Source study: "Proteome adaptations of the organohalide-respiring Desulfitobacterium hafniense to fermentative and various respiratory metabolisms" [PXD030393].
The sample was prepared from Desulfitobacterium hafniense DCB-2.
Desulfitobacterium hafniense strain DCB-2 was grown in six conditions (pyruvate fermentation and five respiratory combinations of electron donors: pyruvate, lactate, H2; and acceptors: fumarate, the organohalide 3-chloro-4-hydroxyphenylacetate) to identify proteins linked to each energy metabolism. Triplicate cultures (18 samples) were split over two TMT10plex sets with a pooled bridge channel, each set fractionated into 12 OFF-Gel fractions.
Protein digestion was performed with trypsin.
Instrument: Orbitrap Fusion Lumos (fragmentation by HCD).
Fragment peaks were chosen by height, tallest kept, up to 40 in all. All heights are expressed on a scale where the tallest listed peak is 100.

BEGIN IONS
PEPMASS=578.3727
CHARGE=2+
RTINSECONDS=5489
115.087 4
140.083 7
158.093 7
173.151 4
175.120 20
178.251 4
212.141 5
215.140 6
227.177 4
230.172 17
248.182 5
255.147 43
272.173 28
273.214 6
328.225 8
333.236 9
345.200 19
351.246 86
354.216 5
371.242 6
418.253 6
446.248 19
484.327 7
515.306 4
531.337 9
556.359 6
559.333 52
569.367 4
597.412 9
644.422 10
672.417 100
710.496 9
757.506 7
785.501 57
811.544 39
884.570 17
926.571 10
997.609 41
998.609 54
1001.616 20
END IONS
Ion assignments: 175.120 = y1 +R, 272.173 = y2 +P, 371.242 = y3 +V, 484.327 = y4 +I, 597.412 = y5 +L, 710.496 = y6 +L, 811.544 = y7 +T, 345.200 = b1 +(+229.16)-D, 446.248 = b2 +T, 559.333 = b3 +L, 672.417 = b4 +L, 785.501 = b5 +I, 884.570 = b6 +V, 158.093 = y1-NH3, 255.147 = y2-NH3, 354.216 = y3-NH3, 418.253 = a2, 531.337 = a3, 644.422 = a4, 757.506 = a5, 569.367 = parent-H2O 2+, 215.140 = int(TL), 227.177 = int(LL), 328.225 = int(TLL), 230.172 = whole tag
Candidate sequences:
1. (+229.16)-DTLLIVPR	0.99
Modified residues: a TMT 6/10/11-plex tag on the N-terminus
Calculated monoisotopic mass: 1154.7226 Da
Precursor error: +7.1 ppm
Bonds covered: 7 of 7
Protein match: Phospho-2-dehydro-3-deoxyheptonate aldolase (Dhaf_2517, B8FUD1)
Position in protein: 78-85
Taxon: Desulfitobacterium hafniense
Measured neutral mass: 1154.731 Da
Order not shown by the fragments: none